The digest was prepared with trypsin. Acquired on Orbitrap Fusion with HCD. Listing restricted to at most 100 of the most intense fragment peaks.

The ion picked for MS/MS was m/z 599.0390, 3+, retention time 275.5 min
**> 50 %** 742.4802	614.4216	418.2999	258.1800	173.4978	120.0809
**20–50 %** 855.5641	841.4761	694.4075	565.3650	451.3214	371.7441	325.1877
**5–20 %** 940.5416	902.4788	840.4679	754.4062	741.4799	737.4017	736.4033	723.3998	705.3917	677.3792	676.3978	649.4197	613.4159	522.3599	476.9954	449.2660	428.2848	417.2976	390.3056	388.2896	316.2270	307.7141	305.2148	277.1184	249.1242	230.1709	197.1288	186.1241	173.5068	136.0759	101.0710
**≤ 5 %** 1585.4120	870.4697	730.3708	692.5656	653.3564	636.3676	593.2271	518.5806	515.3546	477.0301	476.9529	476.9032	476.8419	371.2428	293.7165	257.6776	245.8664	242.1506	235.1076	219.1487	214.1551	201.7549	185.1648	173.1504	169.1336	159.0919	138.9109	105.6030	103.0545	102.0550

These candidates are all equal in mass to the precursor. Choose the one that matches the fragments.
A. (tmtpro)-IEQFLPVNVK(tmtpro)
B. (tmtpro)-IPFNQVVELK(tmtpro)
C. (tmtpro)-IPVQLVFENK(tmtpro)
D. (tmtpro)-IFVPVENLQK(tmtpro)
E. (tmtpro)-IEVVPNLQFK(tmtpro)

Answer: C

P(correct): 99%
Annotated peaks:
immonium Q 101.0710
immonium E 102.0550
immonium F 120.0809
internal-PV-CO 169.1336
internal-PV 197.1288
internal-QL-CO 214.1551
internal-QL 242.1506
internal-FE-CO 249.1242
internal-FE 277.1184
cleaved tag 305.2148
internal-PVQ 325.1877
a1 390.3056
b1 418.2999
y1 451.3214
b2 515.3546
y2 565.3650
b3 614.4216
y3-H2O 676.3978
y3-NH3 677.3792
y3 694.4075
b4 742.4802
y4 841.4761
b5 855.5641
y5 940.5416